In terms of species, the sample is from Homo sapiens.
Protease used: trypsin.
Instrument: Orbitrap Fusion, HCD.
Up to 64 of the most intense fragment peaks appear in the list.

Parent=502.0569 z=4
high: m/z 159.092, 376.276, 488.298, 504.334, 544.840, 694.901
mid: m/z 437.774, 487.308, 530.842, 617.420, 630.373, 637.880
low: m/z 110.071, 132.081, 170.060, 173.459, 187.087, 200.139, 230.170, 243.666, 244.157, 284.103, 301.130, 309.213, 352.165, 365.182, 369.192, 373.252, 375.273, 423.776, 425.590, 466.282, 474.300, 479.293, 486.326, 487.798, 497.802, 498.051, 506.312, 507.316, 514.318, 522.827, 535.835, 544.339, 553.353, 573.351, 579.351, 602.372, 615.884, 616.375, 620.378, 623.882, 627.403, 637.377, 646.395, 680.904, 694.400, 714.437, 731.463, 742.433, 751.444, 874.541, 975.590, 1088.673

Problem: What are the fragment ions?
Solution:
* 159.092 = W immonium
* 230.170 = intact tag
* 244.157 = y2-17^2+
* 301.130 = internal WN
* 309.213 = y3^2+
* 373.252 = b3^2+
* 376.276 = y1
* 437.774 = b4^2+
* 479.293 = b5-18^2+
* 486.326 = y2-18
* 487.308 = y2-17
* 488.298 = b5^2+
* 497.802 = precursor-17^4+
* 498.051 = precursor-17^4+ M+1
* 504.334 = y2
* 535.835 = b6-18^2+
* 544.840 = b6^2+
* 617.420 = y3
* 637.880 = b7^2+
* 694.901 = b8^2+
* 714.437 = y4-17
* 731.463 = y4
* 742.433 = b9-18^2+
* 751.444 = b9^2+
* 874.541 = b4
* 975.590 = b5
* 1088.673 = b6

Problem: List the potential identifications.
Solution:
#1 [TMT6plex]-K[TMT6plex]SAETLWNIQK[TMT6plex] - firm, 99%

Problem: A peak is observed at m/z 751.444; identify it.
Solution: m/z 751.444 is identified as b9^2+, representing the first 9 residues (KSAETLWNI), charge 2+.

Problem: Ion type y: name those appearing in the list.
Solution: y1, y2, y3 and y4.

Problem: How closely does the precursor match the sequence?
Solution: The m/z should be 502.0567 in theory, so the error is +0.4 ppm.